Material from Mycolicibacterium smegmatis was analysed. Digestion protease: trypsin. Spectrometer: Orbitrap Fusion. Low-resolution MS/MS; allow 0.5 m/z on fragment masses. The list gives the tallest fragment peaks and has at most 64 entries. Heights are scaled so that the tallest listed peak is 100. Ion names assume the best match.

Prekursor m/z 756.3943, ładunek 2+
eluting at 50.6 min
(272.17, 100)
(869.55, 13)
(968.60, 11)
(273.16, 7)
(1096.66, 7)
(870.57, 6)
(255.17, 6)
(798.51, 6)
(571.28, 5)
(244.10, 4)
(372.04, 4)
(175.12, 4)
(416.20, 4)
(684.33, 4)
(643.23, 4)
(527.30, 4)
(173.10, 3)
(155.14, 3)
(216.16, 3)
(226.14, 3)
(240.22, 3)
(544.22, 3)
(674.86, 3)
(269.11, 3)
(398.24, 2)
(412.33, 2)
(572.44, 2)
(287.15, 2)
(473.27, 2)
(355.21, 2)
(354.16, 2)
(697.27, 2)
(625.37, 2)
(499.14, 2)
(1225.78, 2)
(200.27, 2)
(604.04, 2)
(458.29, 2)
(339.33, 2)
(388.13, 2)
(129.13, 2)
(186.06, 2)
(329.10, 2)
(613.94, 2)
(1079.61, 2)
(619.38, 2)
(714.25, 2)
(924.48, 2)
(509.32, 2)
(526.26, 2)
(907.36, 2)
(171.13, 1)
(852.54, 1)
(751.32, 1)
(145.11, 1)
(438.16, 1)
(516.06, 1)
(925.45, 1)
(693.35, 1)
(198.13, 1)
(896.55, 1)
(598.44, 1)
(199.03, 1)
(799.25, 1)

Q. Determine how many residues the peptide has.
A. 14 residues in total.

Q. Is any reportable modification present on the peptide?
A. Modifications to report: none.

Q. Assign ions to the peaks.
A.
  175.12 y1+ +R
  272.17 y2+ +P
  571.28 y5+ +IAD
  684.33 y6+ +I
  798.51 y7+ +N
  869.55 y8+ +A
  968.60 y9+ +V
  1096.66 y10+ +Q
  173.10 b2+ +AT
  287.15 b3+ +N
  416.20 b4+ +E
  544.22 b5+ +Q
  643.23 b6+ +V
  255.17 y2-NH3+
  155.14 b2-H2O+
  269.11 b3-H2O+
  398.24 b4-H2O+
  527.30 b5-NH3+
  625.37 b6-H2O+
  697.27 b7-NH3+
  572.44 y5+ 13C
  870.57 y8+ 13C

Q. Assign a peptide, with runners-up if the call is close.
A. ATNEQVANIIADPR, probability 99%

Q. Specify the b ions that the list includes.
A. b2, b3, b4, b5 and b6.

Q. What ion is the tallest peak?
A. Assignment for m/z 272.17: y2+, i.e. the last 2 residues (PR), charge 1+.

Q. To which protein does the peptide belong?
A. [NADP+] succinate-semialdehyde dehydrogenase (MSMEG_6452, A0R678), residues 191 to 204 (shared; other genes: 1).

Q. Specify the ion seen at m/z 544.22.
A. m/z 544.22 is b5+: the first 5 residues (ATNEQ), charge 1+.